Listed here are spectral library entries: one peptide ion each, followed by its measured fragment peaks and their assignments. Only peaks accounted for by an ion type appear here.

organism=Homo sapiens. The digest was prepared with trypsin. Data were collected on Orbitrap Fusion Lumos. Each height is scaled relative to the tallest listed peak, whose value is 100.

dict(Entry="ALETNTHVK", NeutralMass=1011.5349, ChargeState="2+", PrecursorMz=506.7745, mzs=[110.071,129.102,130.086,147.113,157.133,185.128,215.139,243.134,246.181,314.169,383.240,405.708,414.713,454.203,462.251,471.253,484.287,497.769,598.329,699.378,810.410,828.420,941.504], intensities=[6,10,4,12,100,46,5,6,6,5,7,20,7,3,4,10,7,3,12,51,23,94,4], label=["imm. H","y1-H2O","y1-NH3","y1","a2","b2","LE-CO internal","LE internal","y2","b3","y3","y7-H2O(2+)","y7(2+)","TNTH internal","y8-H2O(2+)","y8(2+)","y4","p-H2O(2+)","y5","y6","y7-H2O","y7","y8"])
Posterior probability: 99%